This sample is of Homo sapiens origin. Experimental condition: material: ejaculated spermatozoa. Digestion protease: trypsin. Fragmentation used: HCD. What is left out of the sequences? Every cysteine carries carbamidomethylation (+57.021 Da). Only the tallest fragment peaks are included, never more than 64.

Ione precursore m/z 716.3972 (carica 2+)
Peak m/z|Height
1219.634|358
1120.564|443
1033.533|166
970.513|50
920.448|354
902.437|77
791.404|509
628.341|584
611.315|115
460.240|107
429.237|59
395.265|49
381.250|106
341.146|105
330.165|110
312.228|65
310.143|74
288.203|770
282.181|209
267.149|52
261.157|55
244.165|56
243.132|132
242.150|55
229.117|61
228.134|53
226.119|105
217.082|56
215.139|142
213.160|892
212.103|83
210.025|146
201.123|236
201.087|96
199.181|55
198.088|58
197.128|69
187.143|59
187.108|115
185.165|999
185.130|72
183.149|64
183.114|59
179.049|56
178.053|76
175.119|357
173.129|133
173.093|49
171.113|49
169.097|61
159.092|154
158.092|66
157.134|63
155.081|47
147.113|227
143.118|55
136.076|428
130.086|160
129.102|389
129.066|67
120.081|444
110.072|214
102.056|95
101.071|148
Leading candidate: VIVSLQ(+0.98)YPQDLR (99%)
Mods: deamidation on Q6; Formula: C65H106N16O20; Calculated mass: 1430.7769 Da; Mass error: +2.0 ppm; Bond coverage: 8 of 11; Protein match: Armadillo repeat-containing protein 12 (ARMC12, Q5T9G4); Residues: 312-323; Protein's organism: Homo sapiens; Order taken from the database: V1-I2, P8-D10
Ion assignments: {"101.071": "imm(Q)", "136.076": "imm(Y)", "158.092": "y1-NH3", "169.097": "int. VS-H2O", "173.129": "int. SL-CO", "175.119": "y1", "183.114": "int. SL-H2O", "185.165": "a2", "187.108": "int. VS", "201.123": "int. SL", "213.160": "b2", "215.139": "int. LQ(+0.98)-CO", "226.119": "int. PQ", "229.117": "int. DL", "243.132": "int. LQ(+0.98)", "288.203": "y2", "312.228": "b3", "330.165": "int. SLQ(+0.98)", "341.146": "int. PQD", "381.250": "b4-H2O", "429.237": "int. VSLQ(+0.98)", "611.315": "y5-NH3", "628.341": "y5", "791.404": "y6", "902.437": "y7-H2O", "920.448": "y7", "1033.533": "y8", "1120.564": "y9", "1219.634": "y10"}